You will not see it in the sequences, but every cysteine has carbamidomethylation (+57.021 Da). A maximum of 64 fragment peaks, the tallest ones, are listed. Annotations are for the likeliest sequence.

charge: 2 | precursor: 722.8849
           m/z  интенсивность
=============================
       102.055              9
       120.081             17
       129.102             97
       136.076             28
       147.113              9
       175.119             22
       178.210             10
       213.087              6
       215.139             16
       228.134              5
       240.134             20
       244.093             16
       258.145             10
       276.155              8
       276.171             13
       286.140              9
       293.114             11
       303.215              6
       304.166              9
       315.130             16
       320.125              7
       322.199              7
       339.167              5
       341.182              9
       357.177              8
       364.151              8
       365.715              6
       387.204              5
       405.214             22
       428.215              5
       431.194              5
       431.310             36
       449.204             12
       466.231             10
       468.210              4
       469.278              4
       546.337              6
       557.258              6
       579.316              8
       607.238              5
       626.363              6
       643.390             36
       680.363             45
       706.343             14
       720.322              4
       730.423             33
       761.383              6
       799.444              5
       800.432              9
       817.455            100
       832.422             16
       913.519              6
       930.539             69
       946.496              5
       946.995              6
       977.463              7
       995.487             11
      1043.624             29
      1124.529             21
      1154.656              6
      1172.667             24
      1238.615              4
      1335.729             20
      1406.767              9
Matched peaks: none made
Ranked matches: unidentified
Measured neutral mass: 1443.755 Da

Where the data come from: The sample derives from Borreliella burgdorferi. Sample conditions: run type: fraction series; strain: B31-5A4; extract: total proteome, high pH reversed-phase fractionation; fraction: fraction 8.